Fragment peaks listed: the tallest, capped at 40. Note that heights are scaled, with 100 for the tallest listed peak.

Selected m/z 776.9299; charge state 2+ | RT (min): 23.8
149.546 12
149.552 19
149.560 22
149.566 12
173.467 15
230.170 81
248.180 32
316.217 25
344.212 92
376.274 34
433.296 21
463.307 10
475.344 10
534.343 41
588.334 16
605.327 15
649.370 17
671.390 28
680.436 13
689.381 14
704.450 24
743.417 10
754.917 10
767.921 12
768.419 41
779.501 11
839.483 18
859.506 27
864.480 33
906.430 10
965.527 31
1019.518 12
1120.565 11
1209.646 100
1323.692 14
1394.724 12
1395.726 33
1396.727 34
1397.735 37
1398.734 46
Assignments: {"y_1": 376.274, "y_2": 433.296, "y_3": 534.343, "y_5": 704.450, "y_6": 864.480, "y_7": 965.527, "y_9": 1209.646, "y_9++": 605.327, "b_1": 344.212, "b_3": 588.334, "b_4": 689.381, "b_6": 906.430, "b_7": 1019.518, "b_8": 1120.565, "a_1": 316.217, "precursor-H2O++": 767.921, "precursor-NH3++": 768.419, "tag ion": 230.170}
Interpretation: [TMT6plex]-NPFTC[Carbamidomethyl]GLTGK[TMT6plex] (prob. 99%)
Modifications: a TMT 6/10/11-plex tag on the N-terminus, carbamidomethylation on C5 and a TMT 6/10/11-plex tag on K10; Formula: C63[13C]8H115N15[15N]2O19S; Monoisotopic mass: 1551.8485 Da; Error: -2.1 ppm; Explained intensity: 58%; From protein: Phenylacetyl-CoA ligase-like protein (CTHT_0008210, G0RZZ9); Species: Chaetomium thermophilum; Order not fixed by the main ion series: P2-F3

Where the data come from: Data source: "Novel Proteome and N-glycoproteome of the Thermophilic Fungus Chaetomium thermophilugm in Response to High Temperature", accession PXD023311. Organism: Thermochaetoides thermophila. The sample: strain: CGMCC 3.17990; material: mycelium; medium: CCM medium; time: 3 days growth; temperature: 30, 50 and 55 °C mixed in one TMT set; fraction: 9. Proteolysis: trypsin. The measurements used Q Exactive Plus as the mass spectrometer and HCD for fragmentation.